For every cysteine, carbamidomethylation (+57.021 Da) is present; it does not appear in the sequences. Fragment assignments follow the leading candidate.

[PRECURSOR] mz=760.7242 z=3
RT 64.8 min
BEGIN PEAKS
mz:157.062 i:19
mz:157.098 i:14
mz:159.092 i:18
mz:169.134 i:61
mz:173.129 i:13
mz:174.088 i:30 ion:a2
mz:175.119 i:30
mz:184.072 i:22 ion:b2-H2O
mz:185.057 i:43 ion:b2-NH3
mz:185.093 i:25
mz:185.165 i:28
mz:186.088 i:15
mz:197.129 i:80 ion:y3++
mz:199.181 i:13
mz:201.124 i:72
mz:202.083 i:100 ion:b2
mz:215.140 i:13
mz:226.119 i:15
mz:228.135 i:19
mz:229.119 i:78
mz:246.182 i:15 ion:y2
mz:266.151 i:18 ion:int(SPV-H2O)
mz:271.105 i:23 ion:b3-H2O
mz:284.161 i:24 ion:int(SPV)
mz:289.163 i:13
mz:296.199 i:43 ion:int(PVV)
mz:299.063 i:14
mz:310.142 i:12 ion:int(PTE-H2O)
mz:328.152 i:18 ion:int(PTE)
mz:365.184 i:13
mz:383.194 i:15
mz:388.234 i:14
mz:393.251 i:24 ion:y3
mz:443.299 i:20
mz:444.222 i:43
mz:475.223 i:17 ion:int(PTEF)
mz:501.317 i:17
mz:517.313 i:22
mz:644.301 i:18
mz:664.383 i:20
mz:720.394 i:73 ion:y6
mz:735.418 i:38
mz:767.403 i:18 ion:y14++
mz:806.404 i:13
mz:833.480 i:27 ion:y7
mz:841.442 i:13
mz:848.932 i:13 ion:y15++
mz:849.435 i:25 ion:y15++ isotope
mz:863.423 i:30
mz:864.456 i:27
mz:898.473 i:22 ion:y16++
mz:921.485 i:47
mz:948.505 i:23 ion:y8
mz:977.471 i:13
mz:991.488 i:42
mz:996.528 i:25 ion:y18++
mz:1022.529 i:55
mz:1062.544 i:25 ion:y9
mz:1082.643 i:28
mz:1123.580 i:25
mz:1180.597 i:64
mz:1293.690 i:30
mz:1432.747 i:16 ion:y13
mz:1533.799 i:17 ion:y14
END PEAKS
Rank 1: NSSPVVYTGANKNDLPTEFVK
Assignment confidence: almost certain
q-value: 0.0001
From protein: Putative cytochrome c (CII) (cyt_C2, Q1PZB6)
Location: 89-109
Probably co-isolated: VELGTTGEAYLVNR, charge 2, m/z 761.40; its peaks: 175.119 (y1), 229.119 (b2), 289.163 (y2), 388.234 (y3), 501.317 (y4), 664.383 (y5), 735.418 (y6), 864.456 (y7), 921.485 (y8), 1022.529 (y9), 1123.580 (y10), 1180.597 (y11), 1293.690 (y12)

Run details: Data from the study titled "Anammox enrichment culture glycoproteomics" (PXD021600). The study's record names Candidatus Kuenenia stuttgartensis and Candidatus Brocadia sapporoensis. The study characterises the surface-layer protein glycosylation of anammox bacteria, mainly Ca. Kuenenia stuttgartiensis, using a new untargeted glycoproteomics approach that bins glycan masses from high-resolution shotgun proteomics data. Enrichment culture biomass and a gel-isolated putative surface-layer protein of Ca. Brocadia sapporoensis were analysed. Sample details: material: enrichment culture biomass. The proteins underwent trypsin digestion. Fragment spectra were generated by HCD and measured on Q Exactive.